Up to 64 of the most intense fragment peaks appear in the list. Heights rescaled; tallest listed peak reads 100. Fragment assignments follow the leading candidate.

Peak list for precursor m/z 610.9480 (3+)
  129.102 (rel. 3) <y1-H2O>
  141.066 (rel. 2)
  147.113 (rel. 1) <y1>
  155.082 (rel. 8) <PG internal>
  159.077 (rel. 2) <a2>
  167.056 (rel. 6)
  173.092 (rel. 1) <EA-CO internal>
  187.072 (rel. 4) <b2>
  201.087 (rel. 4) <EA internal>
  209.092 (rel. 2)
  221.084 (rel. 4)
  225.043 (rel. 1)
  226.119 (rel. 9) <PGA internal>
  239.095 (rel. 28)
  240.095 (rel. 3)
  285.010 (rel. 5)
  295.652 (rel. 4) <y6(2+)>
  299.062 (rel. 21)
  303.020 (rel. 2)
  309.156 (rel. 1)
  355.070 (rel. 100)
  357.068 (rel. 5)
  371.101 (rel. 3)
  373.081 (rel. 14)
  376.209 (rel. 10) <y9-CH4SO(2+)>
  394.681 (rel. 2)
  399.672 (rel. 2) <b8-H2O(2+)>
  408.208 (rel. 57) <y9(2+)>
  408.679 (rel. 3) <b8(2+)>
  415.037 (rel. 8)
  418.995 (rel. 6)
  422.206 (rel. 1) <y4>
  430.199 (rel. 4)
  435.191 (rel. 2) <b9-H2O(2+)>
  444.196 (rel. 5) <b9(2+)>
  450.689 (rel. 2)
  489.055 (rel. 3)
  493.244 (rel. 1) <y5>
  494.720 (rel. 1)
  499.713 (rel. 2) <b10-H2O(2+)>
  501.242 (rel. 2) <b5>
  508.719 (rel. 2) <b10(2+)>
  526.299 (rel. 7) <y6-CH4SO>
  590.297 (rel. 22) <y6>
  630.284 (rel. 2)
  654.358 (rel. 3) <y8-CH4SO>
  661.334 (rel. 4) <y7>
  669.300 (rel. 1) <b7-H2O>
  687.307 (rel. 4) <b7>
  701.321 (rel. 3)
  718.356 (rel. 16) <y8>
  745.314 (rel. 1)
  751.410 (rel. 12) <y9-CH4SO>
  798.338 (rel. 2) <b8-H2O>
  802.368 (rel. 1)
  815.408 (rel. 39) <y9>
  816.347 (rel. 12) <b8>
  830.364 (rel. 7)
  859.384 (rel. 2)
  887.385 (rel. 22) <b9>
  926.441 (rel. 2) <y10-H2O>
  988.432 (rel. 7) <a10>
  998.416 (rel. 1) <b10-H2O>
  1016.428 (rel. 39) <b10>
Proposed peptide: ADSARGEEAEPGAPAM[Oxidation]GAK, almost certain
Modified residues: oxidation on M16
Formula: C73H119N23O30S
Explained intensity: 57%
Bonds covered: 12 of 18
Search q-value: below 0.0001
Precursor neutral mass: 1829.822 Da
Residues the ladder does not order: A1-D2, S3-R5, G6-E7, M16-A18

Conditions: Origin (species): Drosophila melanogaster. Experimental condition: strain: S2R+; material: cells; genotype: control knockdown (lacZ dsRNA). For digestion, trypsin was used. Fragmentation: HCD; instrument: Q Exactive Plus.